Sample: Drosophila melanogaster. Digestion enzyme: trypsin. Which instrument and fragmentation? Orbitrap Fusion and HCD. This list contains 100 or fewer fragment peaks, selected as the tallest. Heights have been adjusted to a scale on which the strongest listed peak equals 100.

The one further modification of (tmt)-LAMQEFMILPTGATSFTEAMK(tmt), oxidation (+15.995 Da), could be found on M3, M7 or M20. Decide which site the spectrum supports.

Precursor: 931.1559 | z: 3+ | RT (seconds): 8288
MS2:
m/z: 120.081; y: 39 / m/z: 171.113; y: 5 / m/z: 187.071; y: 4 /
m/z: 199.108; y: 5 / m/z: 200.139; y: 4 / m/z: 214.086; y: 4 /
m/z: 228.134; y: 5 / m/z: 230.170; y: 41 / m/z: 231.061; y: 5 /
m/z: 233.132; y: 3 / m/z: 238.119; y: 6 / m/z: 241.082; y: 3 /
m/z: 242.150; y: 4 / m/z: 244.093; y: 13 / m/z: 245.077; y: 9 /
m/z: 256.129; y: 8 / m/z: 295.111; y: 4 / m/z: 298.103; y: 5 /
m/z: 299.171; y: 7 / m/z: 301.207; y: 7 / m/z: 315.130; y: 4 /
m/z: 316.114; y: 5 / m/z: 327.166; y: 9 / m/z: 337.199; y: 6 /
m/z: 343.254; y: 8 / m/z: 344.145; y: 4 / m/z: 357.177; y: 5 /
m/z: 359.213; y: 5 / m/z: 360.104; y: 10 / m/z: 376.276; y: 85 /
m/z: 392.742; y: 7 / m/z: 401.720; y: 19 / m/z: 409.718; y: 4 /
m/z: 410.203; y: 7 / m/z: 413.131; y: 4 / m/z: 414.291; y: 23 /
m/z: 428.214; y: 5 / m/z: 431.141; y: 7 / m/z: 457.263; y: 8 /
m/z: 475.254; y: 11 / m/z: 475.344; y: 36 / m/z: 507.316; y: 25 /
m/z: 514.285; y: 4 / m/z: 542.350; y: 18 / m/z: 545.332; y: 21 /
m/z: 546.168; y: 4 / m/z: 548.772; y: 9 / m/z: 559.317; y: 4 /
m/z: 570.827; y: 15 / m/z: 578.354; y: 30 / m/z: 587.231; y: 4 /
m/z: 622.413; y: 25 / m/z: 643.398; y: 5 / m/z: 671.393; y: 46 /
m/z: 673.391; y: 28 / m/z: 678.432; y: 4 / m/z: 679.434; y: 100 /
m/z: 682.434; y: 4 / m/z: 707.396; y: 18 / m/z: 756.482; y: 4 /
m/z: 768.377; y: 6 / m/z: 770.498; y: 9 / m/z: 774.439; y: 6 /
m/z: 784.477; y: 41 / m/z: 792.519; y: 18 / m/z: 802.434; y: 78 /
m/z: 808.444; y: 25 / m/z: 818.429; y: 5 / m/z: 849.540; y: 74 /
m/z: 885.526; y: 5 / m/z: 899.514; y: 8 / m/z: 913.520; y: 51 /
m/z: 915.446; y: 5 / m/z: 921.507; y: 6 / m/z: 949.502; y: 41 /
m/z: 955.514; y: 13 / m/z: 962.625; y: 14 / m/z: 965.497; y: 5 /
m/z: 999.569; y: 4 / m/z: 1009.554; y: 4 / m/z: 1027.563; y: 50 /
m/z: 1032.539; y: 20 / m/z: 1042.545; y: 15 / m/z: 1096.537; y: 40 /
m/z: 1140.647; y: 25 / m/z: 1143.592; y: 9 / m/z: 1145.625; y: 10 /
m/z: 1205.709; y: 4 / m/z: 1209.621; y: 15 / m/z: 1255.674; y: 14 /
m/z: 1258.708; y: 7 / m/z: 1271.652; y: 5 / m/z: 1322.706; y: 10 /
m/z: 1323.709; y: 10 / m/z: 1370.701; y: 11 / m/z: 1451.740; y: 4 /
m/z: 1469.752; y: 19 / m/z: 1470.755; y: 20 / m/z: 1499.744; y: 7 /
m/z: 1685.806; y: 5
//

M7 is the site: (tmt)-LAMQEFM(ox)ILPTGATSFTEAMK(tmt). Agreement with b4 at 673.391, b5 at 802.434 and b6 at 949.502 is found for M7 but not for M3. Placement on M7 fits y3 at 578.354, y5 at 808.444 and b7 at 1096.537; placement on M20 does not.

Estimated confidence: near certain, 99%
Peak annotations: 376.28 y1, 507.32 y2, 578.35 y3, 707.40 y4, 808.44 y5, 955.51 y6, 1042.55 y7, 1143.59 y8, 1271.65 y10, 1469.75 y12, 343.25 b1, 414.29 b2, 545.33 b3, 673.39 b4, 802.43 b5, 949.50 b6, 1096.54 b7, 1209.62 b8, 1322.71 b9, 1451.74 y12-H2O, 1032.54 b7-CH4SO, 1145.63 b8-CH4SO, 1258.71 b9-CH4SO, 774.44 a5, 921.51 a6, 238.12 internal-PTG-H2O, 256.13 internal-PTG, 327.17 internal-PTGA, 428.21 internal-PTGAT, 120.08 imm. F, 230.17 tag ion, 1323.71 b9 iso1, 1470.76 y12 iso1